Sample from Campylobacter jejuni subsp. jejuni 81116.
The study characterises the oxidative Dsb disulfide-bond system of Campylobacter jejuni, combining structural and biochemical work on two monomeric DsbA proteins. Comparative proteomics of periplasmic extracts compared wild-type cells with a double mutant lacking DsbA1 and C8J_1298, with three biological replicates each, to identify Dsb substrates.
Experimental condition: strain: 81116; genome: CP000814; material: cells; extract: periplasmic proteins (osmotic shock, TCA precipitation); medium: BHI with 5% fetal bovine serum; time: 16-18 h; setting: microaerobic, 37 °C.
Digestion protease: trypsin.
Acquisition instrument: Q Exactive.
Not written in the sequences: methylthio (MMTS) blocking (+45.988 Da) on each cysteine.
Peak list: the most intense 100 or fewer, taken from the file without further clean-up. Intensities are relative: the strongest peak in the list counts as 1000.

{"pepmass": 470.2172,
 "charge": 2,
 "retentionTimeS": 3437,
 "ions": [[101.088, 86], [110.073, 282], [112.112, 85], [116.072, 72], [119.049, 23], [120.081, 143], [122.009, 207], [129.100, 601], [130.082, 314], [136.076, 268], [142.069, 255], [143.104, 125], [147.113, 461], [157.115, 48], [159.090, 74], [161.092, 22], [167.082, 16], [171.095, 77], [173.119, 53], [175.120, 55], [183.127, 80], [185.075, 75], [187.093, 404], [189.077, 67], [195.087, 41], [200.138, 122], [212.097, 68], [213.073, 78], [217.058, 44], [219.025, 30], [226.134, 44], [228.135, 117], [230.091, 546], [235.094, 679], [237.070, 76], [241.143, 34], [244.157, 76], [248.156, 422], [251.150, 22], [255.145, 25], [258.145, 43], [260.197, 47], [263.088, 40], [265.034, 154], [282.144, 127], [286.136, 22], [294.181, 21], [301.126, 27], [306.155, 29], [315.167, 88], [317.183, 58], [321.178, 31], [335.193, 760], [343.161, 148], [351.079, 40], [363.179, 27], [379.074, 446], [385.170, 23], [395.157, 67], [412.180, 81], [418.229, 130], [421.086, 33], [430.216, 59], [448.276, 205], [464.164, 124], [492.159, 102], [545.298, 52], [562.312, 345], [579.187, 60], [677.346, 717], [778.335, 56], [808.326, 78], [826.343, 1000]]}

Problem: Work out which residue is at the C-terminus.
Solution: Lysine, K.

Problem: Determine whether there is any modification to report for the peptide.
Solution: Negative.

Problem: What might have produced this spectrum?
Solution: LCDNLSTK [high]

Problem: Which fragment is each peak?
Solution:
- 147.11: y1+
- 200.14: NL-CO internal
- 228.14: NL internal
- 235.09: a2+
- 263.09: b2+
- 315.17: NLS internal
- 317.18: y3-H2O+
- 335.19: y3+
- 343.16: DNL internal
- 379.07: CDN internal
- 448.28: y4+
- 464.16: a4+
- 492.16: b4+
- 545.30: y5-NH3+
- 677.35: y6+
- 808.33: y7-H2O+
- 826.34: y7+

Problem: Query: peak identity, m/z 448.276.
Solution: The peak at m/z 448.276 comes from y4+, that is, the last 4 residues (LSTK), charge 1+.

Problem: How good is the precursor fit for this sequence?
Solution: Expected m/z 470.2173; deviation -0.3 ppm.

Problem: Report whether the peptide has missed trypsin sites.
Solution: None.

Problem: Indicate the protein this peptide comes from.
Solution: Vitamin D-binding protein (GC, Q3MHN5, Bos taurus), residues 284 to 291.